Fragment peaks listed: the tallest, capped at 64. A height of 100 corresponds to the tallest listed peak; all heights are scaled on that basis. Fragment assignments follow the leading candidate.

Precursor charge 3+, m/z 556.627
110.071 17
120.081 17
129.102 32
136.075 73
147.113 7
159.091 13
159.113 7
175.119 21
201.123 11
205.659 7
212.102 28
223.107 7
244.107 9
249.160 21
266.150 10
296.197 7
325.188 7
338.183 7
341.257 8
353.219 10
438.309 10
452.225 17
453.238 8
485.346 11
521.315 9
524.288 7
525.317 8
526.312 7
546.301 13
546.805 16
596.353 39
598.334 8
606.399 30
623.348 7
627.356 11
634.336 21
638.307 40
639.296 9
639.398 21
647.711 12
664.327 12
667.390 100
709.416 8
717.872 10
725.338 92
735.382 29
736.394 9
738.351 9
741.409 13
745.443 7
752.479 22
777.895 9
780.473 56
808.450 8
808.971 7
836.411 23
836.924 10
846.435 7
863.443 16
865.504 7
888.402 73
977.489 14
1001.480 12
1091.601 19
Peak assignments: 175.119 [y1 +R] | 338.183 [y2 +Y] | 452.225 [y3 +N] | 638.307 [y4 +W] | 725.338 [y5 +S] | 888.402 [y6 +Y] | 1001.480 [y7 +L] | 525.317 [b5] | 596.353 [b6 +A] | 667.390 [b7 +A] | 780.473 [b8 +L] | 639.398 [a7] | 752.479 [a8] | 201.123 [int SL] | 136.075 [imm(Y)] | 159.091 [imm(W)]
Suggested sequence: ARPSLAALYSWNYR
Estimated confidence: confident
Mods: none
Calculated monoisotopic mass: 1666.8580 Da
Explained intensity: 51%
Bond coverage: 9 of 13
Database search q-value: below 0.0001
Taxon: Toxoplasma gondii
Observed mass: 1666.859 Da
Probable co-eluting peptide: LKVPPAINQFTHTLDKNQTSQLMR, charge 5, m/z 556.90; its peaks: 341.257 [b3] | 438.309 [b4] | 606.399 [b6] | 634.336 [y5] | 735.382 [y6] | 863.443 [y7] | 977.489 [y8]

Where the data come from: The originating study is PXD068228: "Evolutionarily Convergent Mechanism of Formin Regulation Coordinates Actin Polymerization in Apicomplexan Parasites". Material from Toxoplasma gondii ME49 was analysed. Experimental condition: strain: ME49; extract: in-gel tryptic digest. Enzyme: trypsin. The instrument used was Orbitrap Eclipse.